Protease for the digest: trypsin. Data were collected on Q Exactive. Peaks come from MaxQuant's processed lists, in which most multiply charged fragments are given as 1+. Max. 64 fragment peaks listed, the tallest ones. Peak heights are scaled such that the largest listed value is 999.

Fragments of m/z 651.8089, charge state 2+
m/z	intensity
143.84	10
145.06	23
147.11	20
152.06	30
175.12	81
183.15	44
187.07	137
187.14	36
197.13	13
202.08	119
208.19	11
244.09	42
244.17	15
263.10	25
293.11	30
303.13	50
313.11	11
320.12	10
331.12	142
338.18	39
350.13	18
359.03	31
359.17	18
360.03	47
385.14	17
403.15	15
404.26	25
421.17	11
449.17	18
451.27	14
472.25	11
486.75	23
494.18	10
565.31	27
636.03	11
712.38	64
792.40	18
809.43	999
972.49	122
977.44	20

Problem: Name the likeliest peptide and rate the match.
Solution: SGGEYPFNLYR [99%]

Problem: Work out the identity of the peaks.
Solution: 175.12 (y1) | 338.18 (y2) | 451.27 (y3) | 565.31 (y4) | 712.38 (y5) | 809.43 (y6) | 972.49 (y7) | 486.75 (y7++) | 145.06 (b2) | 202.08 (b3) | 331.12 (b4) | 494.18 (b5) | 792.40 (y6-NH3) | 313.11 (b4-H2O) | 303.13 (a4) | 187.07 (internal GE) | 244.09 (internal GGE) | 293.11 (internal EY) | 350.13 (internal GEY) | 359.17 (internal PFN) | 472.25 (internal PFNL)

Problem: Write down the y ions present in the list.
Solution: y1, y2, y3, y4, y5, y6 and y7.